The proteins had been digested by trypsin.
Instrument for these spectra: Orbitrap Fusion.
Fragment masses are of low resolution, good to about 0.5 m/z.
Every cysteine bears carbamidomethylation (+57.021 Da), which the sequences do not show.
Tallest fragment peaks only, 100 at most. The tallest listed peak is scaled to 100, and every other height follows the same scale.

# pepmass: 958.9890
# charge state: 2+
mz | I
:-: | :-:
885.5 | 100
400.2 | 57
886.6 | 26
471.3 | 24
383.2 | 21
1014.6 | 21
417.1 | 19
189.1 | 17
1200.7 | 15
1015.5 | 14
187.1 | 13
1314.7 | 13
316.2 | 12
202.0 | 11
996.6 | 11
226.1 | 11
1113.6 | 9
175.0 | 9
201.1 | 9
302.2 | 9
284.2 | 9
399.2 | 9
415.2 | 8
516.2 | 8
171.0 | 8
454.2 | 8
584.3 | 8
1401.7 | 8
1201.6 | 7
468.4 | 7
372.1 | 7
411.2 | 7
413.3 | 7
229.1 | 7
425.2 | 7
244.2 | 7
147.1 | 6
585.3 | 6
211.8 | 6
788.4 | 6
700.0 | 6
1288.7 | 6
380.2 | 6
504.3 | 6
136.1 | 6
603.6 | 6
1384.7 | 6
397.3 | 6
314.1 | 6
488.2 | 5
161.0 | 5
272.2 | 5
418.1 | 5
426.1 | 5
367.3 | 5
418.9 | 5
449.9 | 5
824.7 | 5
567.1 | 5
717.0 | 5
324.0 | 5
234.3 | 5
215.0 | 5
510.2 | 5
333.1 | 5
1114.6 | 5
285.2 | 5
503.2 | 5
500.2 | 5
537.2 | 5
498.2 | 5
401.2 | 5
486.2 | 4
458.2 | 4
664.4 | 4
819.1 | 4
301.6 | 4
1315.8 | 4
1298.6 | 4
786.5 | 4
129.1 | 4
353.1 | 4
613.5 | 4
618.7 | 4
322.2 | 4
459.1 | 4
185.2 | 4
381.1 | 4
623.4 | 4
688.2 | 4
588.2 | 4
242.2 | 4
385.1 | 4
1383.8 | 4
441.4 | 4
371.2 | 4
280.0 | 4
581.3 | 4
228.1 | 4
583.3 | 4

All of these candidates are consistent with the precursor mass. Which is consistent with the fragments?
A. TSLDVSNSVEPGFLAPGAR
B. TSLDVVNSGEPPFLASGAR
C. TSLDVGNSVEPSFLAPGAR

Option A: TSLDVSNSVEPGFLAPGAR.

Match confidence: 0.99
Fragment annotation: 885.5 y9, 400.2 y4, 886.6 y9 13C, 471.3 y5, 383.2 y4-17, 1014.6 y10, 417.1 b4, 189.1 b2, 1200.7 y12, 1015.5 y10 13C, 1314.7 y13, 1113.6 y11, 175.0 y1, 302.2 b3, 284.2 b3-18, 399.2 b4-18, 516.2 b5, 171.0 b2-18, 584.3 y6, 1401.7 y14, 1201.6 y12 13C, 229.1 y2-17, 788.4 y8, 1384.7 y14-17, 488.2 a5, 161.0 a2, 418.1 b4 13C, 1114.6 y11 13C, 498.2 b5-18, 401.2 y4 13C, 1315.8 y13 13C